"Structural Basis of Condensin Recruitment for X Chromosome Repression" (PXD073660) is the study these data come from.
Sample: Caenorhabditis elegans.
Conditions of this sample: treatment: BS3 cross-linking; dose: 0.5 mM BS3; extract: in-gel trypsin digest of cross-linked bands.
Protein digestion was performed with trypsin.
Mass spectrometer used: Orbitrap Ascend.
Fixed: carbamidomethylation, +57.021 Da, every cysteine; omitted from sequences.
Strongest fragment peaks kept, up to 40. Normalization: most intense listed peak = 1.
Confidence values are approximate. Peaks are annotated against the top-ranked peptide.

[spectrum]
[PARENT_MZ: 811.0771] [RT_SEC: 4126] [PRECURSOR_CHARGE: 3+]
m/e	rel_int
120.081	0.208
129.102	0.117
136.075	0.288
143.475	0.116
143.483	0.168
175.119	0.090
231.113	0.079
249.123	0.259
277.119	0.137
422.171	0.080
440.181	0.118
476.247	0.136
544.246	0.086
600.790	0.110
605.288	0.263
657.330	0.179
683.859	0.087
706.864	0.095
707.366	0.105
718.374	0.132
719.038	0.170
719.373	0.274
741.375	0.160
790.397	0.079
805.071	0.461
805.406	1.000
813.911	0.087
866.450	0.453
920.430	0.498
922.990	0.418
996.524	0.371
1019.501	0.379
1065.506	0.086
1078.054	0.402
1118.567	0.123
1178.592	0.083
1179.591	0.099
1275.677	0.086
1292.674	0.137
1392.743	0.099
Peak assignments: 175.119 -> y1 +R, 476.247 -> y4 +EAT, 605.288 -> y5 +E, 718.374 -> y6 +L, 805.406 -> y7 +S, 920.430 -> y8 +D, 1019.501 -> y9 +V, 1118.567 -> y10 +V, 741.375 -> y13^2+ +D(na)IL, 866.450 -> y15^2+ +IH, 922.990 -> y16^2+ +L, 996.524 -> y17^2+ +F, 1078.054 -> y18^2+ +Y, 719.038 -> y18^3+, 277.119 -> b2 +EF, 440.181 -> b3 +Y, 544.246 -> b8^2+, 600.790 -> b9^2+ +I, 657.330 -> b10^2+ +L, 706.864 -> b11^2+ +V, 813.911 -> b13^2+ +VD, 422.171 -> b3-H2O, 249.123 -> a2, 805.071 -> precursor-H2O^3+, 120.081 -> imm F, 136.075 -> imm Y, 707.366 -> b11^2+ isotope, 719.373 -> y18^3+ isotope
Plausible peptides:
- EFYFLIHDILVVDSLEEATR with a sodium ion in place of a proton (+21.982 Da) (unlocalised)	90%
From protein: Chromosome condensation protein dpy-27 (dpy-27, P48996) | Precursor neutral mass: 2430.209 Da